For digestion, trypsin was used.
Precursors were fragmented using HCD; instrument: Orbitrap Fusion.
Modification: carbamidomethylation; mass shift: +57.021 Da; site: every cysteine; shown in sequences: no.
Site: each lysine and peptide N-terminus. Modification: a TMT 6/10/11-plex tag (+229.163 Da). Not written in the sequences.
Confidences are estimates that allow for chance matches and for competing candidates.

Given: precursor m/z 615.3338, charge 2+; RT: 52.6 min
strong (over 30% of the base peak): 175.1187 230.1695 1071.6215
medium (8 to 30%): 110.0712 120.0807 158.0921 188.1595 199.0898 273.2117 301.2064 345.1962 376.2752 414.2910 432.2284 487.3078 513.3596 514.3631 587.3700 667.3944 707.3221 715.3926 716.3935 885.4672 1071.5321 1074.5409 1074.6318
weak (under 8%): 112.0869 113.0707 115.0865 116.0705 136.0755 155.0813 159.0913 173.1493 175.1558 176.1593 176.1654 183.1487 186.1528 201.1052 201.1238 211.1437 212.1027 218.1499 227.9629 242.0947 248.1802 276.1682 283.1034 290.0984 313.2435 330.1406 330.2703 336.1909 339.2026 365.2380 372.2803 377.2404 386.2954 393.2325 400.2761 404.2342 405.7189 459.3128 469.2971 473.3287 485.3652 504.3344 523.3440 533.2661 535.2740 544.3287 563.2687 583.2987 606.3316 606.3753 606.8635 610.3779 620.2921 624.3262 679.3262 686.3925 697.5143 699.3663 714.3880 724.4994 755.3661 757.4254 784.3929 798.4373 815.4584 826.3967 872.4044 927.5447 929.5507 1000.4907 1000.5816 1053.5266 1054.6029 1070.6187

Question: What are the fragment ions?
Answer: y1 +K at 376.28, y2 +F at 523.34, y3 +S at 610.38, y4 +G at 667.39, y5 +M at 798.44, y6 +S at 885.47, b1 +D at 345.20, b2 +S at 432.23, b3 +M at 563.27, b4 +G at 620.29, b5 +S at 707.32, a2 at 404.23, a3 at 535.27, a5 at 679.33, p-H2O^2 at 606.33, imm(F) at 120.08, cleaved tag at 230.17

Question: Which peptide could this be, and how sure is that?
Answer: DSMGSFK
Confidence in the match: 99%

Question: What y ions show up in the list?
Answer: y1, y2, y3, y4, y5 and y6.

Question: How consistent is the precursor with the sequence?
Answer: A theoretical m/z of 615.3337 puts the error at +0.2 ppm.